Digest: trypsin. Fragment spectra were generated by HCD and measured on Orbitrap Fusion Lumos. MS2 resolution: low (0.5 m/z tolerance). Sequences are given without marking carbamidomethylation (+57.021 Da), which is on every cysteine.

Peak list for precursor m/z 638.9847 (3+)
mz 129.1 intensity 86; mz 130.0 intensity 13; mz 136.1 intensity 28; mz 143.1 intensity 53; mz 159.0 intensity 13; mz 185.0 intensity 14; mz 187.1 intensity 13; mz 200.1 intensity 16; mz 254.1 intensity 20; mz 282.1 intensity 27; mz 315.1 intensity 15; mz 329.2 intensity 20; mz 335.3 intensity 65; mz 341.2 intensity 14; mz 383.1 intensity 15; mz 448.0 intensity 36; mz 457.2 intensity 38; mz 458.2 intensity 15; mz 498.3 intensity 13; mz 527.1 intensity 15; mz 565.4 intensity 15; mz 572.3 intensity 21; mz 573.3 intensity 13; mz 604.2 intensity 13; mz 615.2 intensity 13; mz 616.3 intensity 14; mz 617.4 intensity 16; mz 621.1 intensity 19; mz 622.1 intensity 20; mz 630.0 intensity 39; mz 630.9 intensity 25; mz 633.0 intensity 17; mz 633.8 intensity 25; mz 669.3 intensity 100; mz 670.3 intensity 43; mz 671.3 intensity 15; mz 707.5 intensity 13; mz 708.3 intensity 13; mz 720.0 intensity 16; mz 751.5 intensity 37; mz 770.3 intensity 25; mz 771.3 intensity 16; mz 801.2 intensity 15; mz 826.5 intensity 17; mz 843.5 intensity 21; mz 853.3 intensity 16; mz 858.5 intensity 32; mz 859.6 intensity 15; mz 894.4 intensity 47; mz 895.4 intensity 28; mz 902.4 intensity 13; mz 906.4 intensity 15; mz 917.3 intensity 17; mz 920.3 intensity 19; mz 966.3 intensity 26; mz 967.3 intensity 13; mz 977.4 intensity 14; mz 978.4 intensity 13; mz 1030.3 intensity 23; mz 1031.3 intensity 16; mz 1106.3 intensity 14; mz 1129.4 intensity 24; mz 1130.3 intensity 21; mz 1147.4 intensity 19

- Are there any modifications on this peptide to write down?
  Yes, the peptide bears oxidation on M11.

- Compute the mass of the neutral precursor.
  The m/z less the proton mass (1.00728), all multiplied by 3, is 1913.932 Da.

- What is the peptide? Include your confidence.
  AKDVSGVEVLM[+15.9949]DQHQSR
Posterior probability: 99%

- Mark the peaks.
  200.1 [b2], 315.1 [b3], 329.2 [b7^2], 527.1 [y4], 565.4 [y9^2], 630.0 [y10^2], 633.0 [prec-H2O^3], 751.5 [y13^2], 770.3 [y6], 771.3 [y6 iso1], 801.2 [y14^2], 858.5 [y15^2], 917.3 [y7], 1030.3 [y8], 1031.3 [y8 iso1], 1129.4 [y9], 1130.3 [y9 iso1]

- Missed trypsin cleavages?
  1 left uncut: after K2.

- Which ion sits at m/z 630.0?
  m/z 630.0 is due to y10^2, that is, the last 10 residues (EVLMDQHQSR), charge 2+.

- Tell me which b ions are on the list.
  b2, b3 and b7.

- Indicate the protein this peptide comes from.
  Spectrin beta chain (A0A913X4F3), residues 1985 to 2001; it is shared, with other genes numbering 1.